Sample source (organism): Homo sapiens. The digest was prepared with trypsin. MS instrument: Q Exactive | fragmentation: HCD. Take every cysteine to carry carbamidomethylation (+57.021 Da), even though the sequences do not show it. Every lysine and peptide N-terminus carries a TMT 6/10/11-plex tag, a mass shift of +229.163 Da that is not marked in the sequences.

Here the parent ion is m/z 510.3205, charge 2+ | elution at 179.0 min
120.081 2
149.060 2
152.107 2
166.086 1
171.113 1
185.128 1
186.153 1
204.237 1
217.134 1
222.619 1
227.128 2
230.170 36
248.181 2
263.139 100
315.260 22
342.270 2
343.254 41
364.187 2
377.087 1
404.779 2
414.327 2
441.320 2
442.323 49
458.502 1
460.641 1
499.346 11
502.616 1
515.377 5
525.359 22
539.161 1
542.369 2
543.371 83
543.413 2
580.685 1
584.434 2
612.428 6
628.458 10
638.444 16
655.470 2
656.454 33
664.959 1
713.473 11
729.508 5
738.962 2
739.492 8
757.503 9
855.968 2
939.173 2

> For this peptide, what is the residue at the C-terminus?
It is phenylalanine (F).

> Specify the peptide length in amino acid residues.
The peptide is 7 residues long.

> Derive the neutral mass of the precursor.
1018.626 Da, the result of (m/z minus 1.00728) times 2.

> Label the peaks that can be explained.
y1 +F	166.086
y2 +P	263.139
y3 +T	364.187
b1 +I	343.254
b2 +V	442.323
b3 +T	543.371
b4 +L	656.454
b5 +T	757.503
b3-H2O	525.359
b4-H2O	638.444
b5-H2O	739.492
a1	315.260
a2	414.327
a3	515.377
a4	628.458
a5	729.508
imm(F)	120.081
cleaved tag	230.170

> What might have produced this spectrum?
IVTLTPF [good]